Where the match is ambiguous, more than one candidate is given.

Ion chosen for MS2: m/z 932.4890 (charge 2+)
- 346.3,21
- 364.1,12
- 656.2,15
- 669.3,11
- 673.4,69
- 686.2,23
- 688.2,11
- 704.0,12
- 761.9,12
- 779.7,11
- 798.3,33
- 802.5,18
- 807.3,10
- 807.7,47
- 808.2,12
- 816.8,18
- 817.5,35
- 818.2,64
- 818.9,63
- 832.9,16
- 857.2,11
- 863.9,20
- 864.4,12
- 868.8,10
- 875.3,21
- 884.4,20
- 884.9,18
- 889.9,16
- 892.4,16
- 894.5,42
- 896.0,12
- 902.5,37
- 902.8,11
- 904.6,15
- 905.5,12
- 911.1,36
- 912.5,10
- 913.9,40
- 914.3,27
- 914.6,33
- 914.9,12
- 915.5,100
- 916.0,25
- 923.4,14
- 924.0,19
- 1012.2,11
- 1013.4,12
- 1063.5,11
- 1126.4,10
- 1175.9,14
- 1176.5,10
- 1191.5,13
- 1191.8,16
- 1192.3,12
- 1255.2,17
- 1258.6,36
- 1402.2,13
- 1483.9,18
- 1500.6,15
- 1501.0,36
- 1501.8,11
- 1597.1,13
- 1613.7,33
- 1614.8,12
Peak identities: 673.4 = y6, 915.5 = y8 +NK, 1258.6 = y11 +NND, 1501.0 = y13 +LE, 1613.7 = y14 +I, 807.7 = y14++, 863.9 = y15++ +I, 364.1 = b3 +HII, 1063.5 = b9, 1191.5 = b10 +K, 656.2 = y6-NH3, 346.3 = b3-H2O, 817.5 = b7-NH3, 923.4 = precursor-H2O++, 1501.8 = y13 iso1, 1614.8 = y14 iso1
Likeliest peptide: HIILENNDNKPVTNSR (90%)
PTMs: none
Elemental formula: C78H130N26O27
Error: +1.9 ppm
Explained intensity: 34%
Backbone bonds with an ion: 7 of 15
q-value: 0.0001
Measured neutral mass: 1862.963 Da
Residues the ladder does not order: L4-E5, N6-D8, P11-R16

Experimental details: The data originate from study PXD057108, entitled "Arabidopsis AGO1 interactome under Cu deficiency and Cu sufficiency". The sample derives from Arabidopsis thaliana. Recorded for this sample: strain: Col-0; material: seedlings; time: 12 days growth; extract: Strep-Tactin affinity purification of TST-AGO1 complexes. The peptides come from proteins digested with trypsin. Fragment spectra were generated by CID and measured on Orbitrap Fusion. Fragment m/z values are accurate only to about 0.5.